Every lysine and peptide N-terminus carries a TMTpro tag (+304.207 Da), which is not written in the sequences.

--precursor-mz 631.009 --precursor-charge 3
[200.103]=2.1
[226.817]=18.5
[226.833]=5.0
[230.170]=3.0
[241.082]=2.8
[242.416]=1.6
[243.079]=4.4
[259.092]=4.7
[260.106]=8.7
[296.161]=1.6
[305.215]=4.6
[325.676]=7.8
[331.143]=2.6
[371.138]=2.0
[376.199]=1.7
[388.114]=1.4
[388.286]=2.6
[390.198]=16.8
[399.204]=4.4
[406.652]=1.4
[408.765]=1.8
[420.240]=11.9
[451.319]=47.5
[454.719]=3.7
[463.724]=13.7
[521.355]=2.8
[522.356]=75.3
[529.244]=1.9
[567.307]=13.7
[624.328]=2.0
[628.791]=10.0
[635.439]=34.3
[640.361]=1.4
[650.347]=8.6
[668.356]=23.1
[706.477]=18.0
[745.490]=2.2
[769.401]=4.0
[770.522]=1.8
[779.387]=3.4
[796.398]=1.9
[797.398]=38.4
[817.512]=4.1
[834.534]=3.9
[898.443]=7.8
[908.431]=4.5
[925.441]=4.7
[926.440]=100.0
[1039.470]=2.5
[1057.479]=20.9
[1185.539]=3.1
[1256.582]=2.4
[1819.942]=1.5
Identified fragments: 200.10: int(QA), 241.08: int(EE-18), 259.09: int(EE), 260.11: int(MQ), 305.22: whole tag, 331.14: int(MQA), 420.24: b1, 451.32: y1, 522.36: y2, 567.31: b2, 635.44: y3, 640.36: a3, 650.35: b3-18, 668.36: b3, 706.48: y4, 769.40: a4, 779.39: b4-18, 797.40: b4, 817.51: y5-17, 834.53: y5, 898.44: a5, 908.43: b5-18, 926.44: b5, 1039.47: b6-18, 1057.48: b6, 1185.54: b7, 1256.58: b8
Assignment: DFTEEMQALAK (very strong)
PTMs: only the fixed ones
Elemental formula: C71[13C]14H137N15[15N]4O26S
Calculated monoisotopic mass: 1890.0054 Da
Intensity explained: 79%
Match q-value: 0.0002
Protein: Putative amidase (Bd2708, Q6MJR1)
Residues: 381-391
Observed mass: 1890.005 Da
Order taken from the database: none

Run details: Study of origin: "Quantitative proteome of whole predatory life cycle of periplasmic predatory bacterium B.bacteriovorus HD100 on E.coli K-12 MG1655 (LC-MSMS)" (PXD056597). Sample: Bdellovibrio bacteriovorus HD100. The proteins were cleaved with trypsin. The peptides were measured on Orbitrap Fusion Lumos.